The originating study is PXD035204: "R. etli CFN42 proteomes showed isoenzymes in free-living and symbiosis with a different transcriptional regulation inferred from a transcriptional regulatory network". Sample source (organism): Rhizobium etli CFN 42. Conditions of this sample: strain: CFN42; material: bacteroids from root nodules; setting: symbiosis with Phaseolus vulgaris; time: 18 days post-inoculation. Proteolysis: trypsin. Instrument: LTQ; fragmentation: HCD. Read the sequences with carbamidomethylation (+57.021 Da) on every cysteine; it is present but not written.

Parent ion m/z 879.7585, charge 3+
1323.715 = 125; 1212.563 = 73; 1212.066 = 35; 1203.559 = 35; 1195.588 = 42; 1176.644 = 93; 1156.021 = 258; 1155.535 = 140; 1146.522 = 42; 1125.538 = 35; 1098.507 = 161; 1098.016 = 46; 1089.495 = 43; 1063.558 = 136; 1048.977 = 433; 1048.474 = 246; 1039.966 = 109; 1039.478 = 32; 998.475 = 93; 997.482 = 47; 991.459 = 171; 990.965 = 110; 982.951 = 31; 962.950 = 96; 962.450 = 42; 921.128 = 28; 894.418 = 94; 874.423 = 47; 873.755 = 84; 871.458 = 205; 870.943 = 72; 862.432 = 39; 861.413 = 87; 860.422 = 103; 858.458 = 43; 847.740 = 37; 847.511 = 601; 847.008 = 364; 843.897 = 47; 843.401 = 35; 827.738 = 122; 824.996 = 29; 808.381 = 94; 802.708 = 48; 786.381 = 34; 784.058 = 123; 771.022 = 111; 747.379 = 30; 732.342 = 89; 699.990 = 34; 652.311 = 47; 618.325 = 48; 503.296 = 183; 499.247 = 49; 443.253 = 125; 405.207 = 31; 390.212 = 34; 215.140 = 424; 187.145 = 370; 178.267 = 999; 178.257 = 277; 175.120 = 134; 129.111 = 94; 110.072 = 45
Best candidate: TLIDVNGHTDSTGSLQ(deam)HNQDLSQR
Conf.: uncertain, 45%
Alternative assignments: TLIDVNGHTDSTGSLQHNQ(deam)DLSQR, outside chance, 15%
The site of the modification is ambiguous.
Measured neutral mass: 2636.254 Da
Matched peaks (top candidate): 110.072 [H immonium] | 175.120 [y1] | 187.145 [a2] | 215.140 [b2] | 390.212 [y3] | 443.253 [b4] | 499.247 [y8²⁺] | 503.296 [y4] | 618.325 [y5] | 747.379 [b15-H2O²⁺] | 786.381 [y14²⁺] | 808.381 [y22³⁺] | 843.401 [y7-NH3] | 843.897 [y15²⁺] | 860.422 [y7] | 873.755 [p-H2O³⁺] | 894.418 [y16²⁺] | 962.950 [y17²⁺] | 982.951 [y18-NH3²⁺] | 991.459 [y18²⁺] | 997.482 [y8] | 1039.478 [y19-H2O²⁺] | 1039.966 [y19-NH3²⁺] | 1048.474 [y19²⁺] | 1048.977 [y19²⁺+i] | 1089.495 [y20-NH3²⁺] | 1098.016 [y20²⁺] | 1146.522 [y21-H2O²⁺] | 1155.535 [y21²⁺] | 1203.559 [y22-NH3²⁺] | 1212.066 [y22²⁺] | 1212.563 [y22²⁺+i]